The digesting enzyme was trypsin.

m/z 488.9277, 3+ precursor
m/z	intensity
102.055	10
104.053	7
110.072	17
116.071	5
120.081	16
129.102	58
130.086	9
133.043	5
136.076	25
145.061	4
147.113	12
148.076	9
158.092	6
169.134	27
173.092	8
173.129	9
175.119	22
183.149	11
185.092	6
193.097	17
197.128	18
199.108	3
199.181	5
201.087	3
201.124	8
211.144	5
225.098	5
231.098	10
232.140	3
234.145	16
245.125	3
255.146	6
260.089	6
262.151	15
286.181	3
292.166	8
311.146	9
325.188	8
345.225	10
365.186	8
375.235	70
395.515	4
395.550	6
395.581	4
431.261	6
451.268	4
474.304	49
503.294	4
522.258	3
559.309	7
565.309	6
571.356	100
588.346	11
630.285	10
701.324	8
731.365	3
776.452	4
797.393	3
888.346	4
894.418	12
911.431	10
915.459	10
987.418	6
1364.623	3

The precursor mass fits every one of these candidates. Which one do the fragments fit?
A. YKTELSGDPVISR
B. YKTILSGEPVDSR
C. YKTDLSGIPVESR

Answer: A
Compare the matched b and y ions: 9 for A, 3 for B and 3 for C.

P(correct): 98%
Annotated peaks: E immonium (102.06) | Y immonium (136.08) | int. SG (145.06) | y1-NH3 (158.09) | int. PV-CO (169.13) | int. LS-CO (173.13) | y1 (175.12) | int. PV (197.13) | int. LS (201.12) | int. TE (231.10) | y2-NH3 (245.13) | int. SGD (260.09) | y2 (262.15) | y5 2+ (286.18) | b2 (292.17) | y3 (375.24) | y4 (474.30) | b4 (522.26) | y5 (571.36) | b8 (894.42)